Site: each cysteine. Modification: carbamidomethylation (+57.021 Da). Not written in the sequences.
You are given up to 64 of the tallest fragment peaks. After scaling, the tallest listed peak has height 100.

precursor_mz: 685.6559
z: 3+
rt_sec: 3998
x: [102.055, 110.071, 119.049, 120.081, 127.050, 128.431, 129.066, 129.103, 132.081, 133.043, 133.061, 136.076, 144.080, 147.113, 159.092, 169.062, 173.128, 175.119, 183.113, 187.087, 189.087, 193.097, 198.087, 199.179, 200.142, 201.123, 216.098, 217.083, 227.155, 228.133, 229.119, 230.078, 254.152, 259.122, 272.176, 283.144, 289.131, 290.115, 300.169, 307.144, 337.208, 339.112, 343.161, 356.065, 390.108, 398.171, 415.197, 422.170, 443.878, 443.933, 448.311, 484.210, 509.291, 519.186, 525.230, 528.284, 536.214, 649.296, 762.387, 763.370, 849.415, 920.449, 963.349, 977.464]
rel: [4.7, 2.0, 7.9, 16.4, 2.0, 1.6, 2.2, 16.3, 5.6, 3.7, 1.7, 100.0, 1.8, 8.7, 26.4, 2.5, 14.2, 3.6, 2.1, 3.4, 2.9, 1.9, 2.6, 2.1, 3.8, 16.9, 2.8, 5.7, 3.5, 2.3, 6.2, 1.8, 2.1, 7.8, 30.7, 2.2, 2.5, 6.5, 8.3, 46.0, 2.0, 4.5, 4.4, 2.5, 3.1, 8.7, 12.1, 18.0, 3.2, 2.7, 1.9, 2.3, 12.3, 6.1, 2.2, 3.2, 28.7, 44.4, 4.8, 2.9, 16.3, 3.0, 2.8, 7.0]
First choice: WIDLSEGNYGASLLNDCK
Est. probability: 99%
Runners-up: none
Theoretical neutral mass: 2053.9415 Da | Cleavages seen: 12 of 17 | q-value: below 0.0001 | Precursor neutral mass: 2053.946 Da
Annotated peaks: 102.055 [E immonium] | 129.066 [internal GA] | 129.103 [y1-H2O] | 133.043 [C(cam) immonium] | 136.076 [Y immonium] | 147.113 [y1] | 159.092 [W immonium] | 173.128 [internal LS-CO] | 183.113 [internal LS-H2O] | 189.087 [internal SE-CO] | 198.087 [internal GAS-H2O] | 201.123 [internal LS] | 216.098 [internal GAS] | 217.083 [internal SE] | 228.133 [internal LN] | 229.119 [internal ID] | 230.078 [internal ND] | 272.176 [a2] | 289.131 [y2-H2O] | 290.115 [y2-NH3] | 300.169 [b2] | 307.144 [y2] | 343.161 [internal LND] | 390.108 [internal NDC] | 415.197 [b3] | 422.170 [y3] | 519.186 [y4-NH3] | 528.284 [b4] | 536.214 [y4] | 649.296 [y5] | 762.387 [y6] | 849.415 [y7] | 920.449 [y8] | 977.464 [y9]

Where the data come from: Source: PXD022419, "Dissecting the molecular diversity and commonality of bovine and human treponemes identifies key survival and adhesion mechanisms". Sample details: material: cell pellet. Enzyme: trypsin. Acquisition was done on Q Exactive.